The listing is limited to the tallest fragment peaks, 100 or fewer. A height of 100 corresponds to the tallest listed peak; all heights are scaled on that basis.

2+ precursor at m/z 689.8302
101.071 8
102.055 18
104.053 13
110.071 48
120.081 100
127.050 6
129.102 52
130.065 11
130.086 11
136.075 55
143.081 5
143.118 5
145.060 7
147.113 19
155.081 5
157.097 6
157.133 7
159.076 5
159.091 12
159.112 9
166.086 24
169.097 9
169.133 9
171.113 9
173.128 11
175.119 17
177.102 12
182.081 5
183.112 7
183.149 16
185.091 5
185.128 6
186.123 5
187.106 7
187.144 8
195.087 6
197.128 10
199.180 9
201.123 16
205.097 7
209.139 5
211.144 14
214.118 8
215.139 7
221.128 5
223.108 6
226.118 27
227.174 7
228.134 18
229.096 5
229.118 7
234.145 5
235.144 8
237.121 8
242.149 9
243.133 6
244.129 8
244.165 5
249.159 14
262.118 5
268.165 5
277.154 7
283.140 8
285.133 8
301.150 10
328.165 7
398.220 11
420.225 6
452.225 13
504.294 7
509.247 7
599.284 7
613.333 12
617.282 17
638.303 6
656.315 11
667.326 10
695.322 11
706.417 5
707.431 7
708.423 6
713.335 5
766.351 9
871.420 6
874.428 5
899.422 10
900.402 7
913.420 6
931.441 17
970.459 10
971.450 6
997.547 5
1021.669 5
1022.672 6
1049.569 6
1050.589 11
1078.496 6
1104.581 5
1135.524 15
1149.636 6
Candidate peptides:
- GSVGFGSGLHGWAF (prob. 99%)
Modified residues: none | Elemental formula: C65H87N17O17 | Theoretical neutral mass: 1377.6466 Da | Error: -0.5 ppm | Bonds covered: 7 of 13 | Organism: Drosophila melanogaster | Neutral mass: 1377.646 Da | Specificity: one end was not made by the enzyme
What each peak is:
- 120.081: immonium F
- 110.071: immonium H
- 226.118: b3-H2O
- 166.086: y1
- 931.441: y9
- 617.282: y5
- 1135.524: y11
- 159.091: immonium W
- 301.150: b4
- 283.140: b4-H2O
- 237.121: y2
- 244.129: b3
- 145.060: b2
- 127.050: b2-H2O
- 262.118: int GFG

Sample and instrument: Species: Drosophila melanogaster. Digest: trypsin. Which instrument and fragmentation? Q Exactive and HCD.